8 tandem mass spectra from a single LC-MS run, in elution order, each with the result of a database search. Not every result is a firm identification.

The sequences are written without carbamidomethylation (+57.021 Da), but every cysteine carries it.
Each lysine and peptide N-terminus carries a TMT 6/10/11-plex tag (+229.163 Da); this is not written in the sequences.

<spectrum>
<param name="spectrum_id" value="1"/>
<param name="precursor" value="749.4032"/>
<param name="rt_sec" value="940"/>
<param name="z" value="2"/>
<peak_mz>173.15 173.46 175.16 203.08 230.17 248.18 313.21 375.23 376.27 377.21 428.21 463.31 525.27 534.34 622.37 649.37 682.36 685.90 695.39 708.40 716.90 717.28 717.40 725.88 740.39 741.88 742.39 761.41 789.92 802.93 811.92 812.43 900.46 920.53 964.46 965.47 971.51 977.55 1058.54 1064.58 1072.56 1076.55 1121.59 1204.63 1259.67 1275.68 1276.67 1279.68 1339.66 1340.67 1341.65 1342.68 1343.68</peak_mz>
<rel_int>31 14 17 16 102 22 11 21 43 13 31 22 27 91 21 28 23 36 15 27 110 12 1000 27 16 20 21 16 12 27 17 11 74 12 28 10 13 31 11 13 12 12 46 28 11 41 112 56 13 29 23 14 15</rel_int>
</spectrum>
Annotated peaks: y1 at 376.27, y2 at 463.31, y3 at 534.34, y4 at 649.37, y7 at 920.53, y8 at 977.55, y9 at 1064.58, y10 at 1121.59, b1 at 377.21, b8 at 964.46, b8-CH4SO at 900.46, b9-CH4SO at 971.51, precursor-CH4SO 2+ at 717.40, precursor-H2O 2+ at 740.39, whole tag at 230.17
First choice: M[Oxidation]GSGGLTDASK, 0.90
PTMs: oxidation on M1
Bonds covered: 8 of 10
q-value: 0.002
Residues the ladder does not order: G5-T7

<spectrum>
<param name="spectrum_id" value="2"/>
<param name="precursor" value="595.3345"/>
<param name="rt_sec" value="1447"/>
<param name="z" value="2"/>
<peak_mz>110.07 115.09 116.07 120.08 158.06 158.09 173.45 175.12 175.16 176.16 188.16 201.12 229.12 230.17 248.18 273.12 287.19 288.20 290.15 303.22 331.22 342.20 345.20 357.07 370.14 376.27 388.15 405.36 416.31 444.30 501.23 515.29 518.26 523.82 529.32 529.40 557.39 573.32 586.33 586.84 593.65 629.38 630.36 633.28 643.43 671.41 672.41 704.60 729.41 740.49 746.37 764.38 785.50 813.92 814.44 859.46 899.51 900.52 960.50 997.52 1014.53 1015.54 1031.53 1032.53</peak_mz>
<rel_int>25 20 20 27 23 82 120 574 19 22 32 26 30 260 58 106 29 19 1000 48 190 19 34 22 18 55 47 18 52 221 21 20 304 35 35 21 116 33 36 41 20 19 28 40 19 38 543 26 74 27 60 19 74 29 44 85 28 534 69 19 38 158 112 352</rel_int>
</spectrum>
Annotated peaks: y1 at 175.12, y2 at 290.15, y4 at 518.26, y5 at 633.28, y6 at 746.37, y7 at 859.46, b1 at 331.22, b2 at 444.30, b3 at 557.39, b4 at 672.41, b6 at 900.52, b7 at 1015.54, y1-NH3 at 158.09, y2-NH3 at 273.12, y3-NH3 at 388.15, y4-NH3 at 501.23, a1 at 303.22, a2 at 416.31, a3 at 529.40, precursor-H2O 2+ at 586.33, int. IN[Deamidated]-CO at 201.12, int. IN[Deamidated] at 229.12, int. IIN[Deamidated] at 342.20, whole tag at 230.17, precursor-H2O 2+ isotope at 586.84
First choice: TIIN[Deamidated]LDDR, 0.99
PTMs: deamidation on N4
Bonds covered: 6 of 7
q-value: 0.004
Residues the ladder does not order: L5-D6

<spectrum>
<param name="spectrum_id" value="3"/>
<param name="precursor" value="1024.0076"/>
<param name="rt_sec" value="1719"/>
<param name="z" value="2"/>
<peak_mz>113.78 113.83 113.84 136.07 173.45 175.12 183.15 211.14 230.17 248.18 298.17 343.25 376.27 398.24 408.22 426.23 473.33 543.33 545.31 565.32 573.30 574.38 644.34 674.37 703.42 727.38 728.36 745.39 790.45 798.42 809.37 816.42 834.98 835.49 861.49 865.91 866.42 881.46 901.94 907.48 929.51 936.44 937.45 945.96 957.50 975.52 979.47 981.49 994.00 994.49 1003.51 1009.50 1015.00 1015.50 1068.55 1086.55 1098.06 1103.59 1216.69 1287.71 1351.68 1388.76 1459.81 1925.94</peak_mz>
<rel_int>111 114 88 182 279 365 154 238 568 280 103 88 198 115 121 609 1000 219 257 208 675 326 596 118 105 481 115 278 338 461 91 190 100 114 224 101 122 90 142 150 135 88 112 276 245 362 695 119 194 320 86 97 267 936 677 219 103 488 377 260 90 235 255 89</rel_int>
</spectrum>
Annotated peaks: y1 at 175.12, y10 at 1068.55, b1 at 343.25, b3 at 565.32, b7 at 979.47, precursor-H2O 2+ at 1015.00, precursor-NH3 2+ at 1015.50, imm(Y) at 136.07, whole tag at 230.17
First choice: LAEMPADSGYPAYLAAR with a sodium ion in place of a proton (+21.982 Da) (unlocalised), 0.40

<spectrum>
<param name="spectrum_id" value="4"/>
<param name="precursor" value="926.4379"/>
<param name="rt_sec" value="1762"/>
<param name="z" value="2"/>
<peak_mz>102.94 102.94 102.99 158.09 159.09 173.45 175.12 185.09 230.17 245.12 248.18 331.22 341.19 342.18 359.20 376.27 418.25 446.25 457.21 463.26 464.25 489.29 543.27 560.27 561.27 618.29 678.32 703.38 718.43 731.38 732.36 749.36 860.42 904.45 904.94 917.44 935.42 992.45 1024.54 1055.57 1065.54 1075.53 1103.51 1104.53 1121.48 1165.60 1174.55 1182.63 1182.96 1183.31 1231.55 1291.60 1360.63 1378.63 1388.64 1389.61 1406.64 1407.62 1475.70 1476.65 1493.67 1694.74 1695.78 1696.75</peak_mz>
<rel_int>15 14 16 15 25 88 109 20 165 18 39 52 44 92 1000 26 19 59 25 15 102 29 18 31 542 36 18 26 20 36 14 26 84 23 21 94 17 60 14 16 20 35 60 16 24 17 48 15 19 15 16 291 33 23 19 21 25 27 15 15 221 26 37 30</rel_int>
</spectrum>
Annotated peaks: y1 at 175.12, y3 at 359.20, y6 at 678.32, y7 at 749.36, y8 at 935.42, y9 at 992.45, y10 at 1121.48, y12 at 1291.60, y13 at 1406.64, b2 at 446.25, b3 at 561.27, b4 at 618.29, b5 at 731.38, b6 at 860.42, b7 at 917.44, b8 at 1103.51, b9 at 1174.55, b11 at 1378.63, b12 at 1493.67, y1-NH3 at 158.09, y2-NH3 at 245.12, y3-H2O at 341.19, y3-NH3 at 342.18, y4-NH3 at 457.21, y13-H2O at 1388.64, y13-NH3 at 1389.61, b3-H2O at 543.27, b11-H2O at 1360.63, b12-NH3 at 1476.65, a1 at 331.22, a2 at 418.25, a5 at 703.38, a8 at 1075.53, int. PS at 185.09, imm(W) at 159.09, whole tag at 230.17
First choice: ESN[Deamidated]GIEGWAGFDPSR, 0.99
PTMs: deamidation on N3
Bonds covered: 11 of 14
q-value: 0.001
Residues the ladder does not order: E1-S2, G10-F11, P13-S14

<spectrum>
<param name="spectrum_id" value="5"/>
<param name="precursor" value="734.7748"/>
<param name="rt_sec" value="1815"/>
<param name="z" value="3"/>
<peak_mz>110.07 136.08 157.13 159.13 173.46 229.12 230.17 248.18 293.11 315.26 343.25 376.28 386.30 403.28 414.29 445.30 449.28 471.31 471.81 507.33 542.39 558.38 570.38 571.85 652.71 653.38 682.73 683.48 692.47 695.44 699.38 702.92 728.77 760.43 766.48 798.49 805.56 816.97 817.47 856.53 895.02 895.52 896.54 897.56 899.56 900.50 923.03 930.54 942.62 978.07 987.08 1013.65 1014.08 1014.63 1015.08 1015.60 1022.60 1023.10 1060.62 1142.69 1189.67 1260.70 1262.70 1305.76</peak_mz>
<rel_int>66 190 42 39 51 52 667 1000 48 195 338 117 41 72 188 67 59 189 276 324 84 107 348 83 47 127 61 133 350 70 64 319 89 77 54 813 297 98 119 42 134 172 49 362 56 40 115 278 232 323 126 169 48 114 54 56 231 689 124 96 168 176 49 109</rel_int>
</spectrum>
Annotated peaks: -
First choice: no confident match

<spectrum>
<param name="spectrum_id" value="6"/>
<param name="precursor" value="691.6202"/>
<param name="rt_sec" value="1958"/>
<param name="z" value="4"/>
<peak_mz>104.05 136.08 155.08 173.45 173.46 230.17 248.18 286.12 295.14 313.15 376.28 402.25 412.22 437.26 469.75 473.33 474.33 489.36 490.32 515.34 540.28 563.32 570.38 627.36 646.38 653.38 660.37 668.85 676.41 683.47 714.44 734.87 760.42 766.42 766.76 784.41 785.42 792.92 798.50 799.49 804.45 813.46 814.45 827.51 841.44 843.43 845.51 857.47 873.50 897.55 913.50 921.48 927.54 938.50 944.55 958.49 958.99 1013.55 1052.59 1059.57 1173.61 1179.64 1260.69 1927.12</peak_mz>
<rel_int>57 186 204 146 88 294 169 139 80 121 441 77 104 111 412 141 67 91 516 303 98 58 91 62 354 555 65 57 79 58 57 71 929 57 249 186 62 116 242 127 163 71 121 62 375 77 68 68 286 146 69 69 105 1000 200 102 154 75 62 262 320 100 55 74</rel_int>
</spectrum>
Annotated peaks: y1 at 376.28, y2 at 490.32, y3 at 653.38, y4 at 784.41, y5 at 841.44, y6 at 938.50, y6 2+ at 469.75, y8 at 1179.64, b2 at 402.25, b3 at 515.34, b4 at 646.38, b5 at 760.42, b6 at 873.50, b7 at 944.55, b8 at 1059.57, b9 at 1173.61, y6-NH3 at 921.48, a6 at 845.51, int. PG at 155.08, int. PGM at 286.12, int. NPT-H2O at 295.14, int. NPT at 313.15, int. PTNV at 412.22, int. PTNVQ at 540.28, imm(M) at 104.05, imm(Y) at 136.08, whole tag at 230.17
First choice: ATLMNIADNPTNVQLPGMYNK, 0.99
PTMs: only the fixed ones
Bonds covered: 15 of 20
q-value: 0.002
Residues the ladder does not order: A1-T2, P10-V13, Q14-L15

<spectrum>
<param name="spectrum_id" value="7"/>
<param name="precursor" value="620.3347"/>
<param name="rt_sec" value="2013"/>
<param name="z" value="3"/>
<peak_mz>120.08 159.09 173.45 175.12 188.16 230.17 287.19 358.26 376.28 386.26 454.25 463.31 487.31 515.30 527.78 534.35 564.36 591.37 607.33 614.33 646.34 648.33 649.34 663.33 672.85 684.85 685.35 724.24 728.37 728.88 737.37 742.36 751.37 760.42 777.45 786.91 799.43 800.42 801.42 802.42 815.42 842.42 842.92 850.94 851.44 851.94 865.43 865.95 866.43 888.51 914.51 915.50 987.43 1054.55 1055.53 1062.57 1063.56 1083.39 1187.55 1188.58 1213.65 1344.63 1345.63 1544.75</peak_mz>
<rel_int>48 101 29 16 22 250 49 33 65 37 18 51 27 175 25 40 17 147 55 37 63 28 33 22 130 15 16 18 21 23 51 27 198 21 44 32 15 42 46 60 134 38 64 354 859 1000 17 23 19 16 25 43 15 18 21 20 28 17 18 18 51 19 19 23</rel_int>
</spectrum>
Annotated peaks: -
First choice: not identified

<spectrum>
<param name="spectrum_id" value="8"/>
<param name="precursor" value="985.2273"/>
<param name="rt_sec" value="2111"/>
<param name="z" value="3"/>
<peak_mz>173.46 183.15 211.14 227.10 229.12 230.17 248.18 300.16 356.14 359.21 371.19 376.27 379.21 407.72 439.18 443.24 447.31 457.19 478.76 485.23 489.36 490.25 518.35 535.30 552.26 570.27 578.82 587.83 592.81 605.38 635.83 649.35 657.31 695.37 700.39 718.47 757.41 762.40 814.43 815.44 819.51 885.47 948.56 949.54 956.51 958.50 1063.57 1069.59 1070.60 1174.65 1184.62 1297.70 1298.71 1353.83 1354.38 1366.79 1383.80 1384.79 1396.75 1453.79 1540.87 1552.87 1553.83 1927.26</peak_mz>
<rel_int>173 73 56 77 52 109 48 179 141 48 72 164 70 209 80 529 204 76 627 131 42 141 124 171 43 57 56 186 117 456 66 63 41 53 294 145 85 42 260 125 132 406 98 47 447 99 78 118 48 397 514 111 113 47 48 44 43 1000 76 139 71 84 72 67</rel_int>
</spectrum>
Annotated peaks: y1 at 376.27, y2 at 447.31, y3 at 518.35, y4 at 605.38, y5 at 718.47, y6 at 819.51, y7 at 948.56, y9 at 1174.65, y9 2+ at 587.83, b1 at 359.21, b2 at 490.25, b4 at 700.39, b5 at 757.41, b6 at 814.43, b7 at 885.47, b8 at 956.51, b9 at 1069.59, b10 at 1184.62, b11 at 1297.70, b12 at 1396.75, b13 at 1453.79, b14 at 1552.87, y9-H2O 2+ at 578.82, int. PI-CO at 183.15, int. PI at 211.14, int. PE at 227.10, int. LD at 229.12, int. ALD at 300.16, int. PEE at 356.14, int. AALD at 371.19, int. PEET at 457.19, int. PEETI at 570.27, int. PEETIS at 657.31, whole tag at 230.17, b11 isotope at 1298.71
First choice: EMPIGGAALDLVGVP[Oxidation]LPEETISAAK picked at isotope +1, 0.90
PTMs: oxidation on P15
Bonds covered: 21 of 24
Residues the ladder does not order: P3-I4, P15-L16, P17-E18

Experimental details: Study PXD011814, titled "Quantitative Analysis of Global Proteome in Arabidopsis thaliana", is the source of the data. The sample originates from Arabidopsis thaliana. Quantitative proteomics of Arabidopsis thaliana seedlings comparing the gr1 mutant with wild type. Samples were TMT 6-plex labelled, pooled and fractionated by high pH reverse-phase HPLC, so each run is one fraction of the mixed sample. Sample details: material: seedling. The digestion used trypsin. Precursors were fragmented using HCD; instrument: Q Exactive.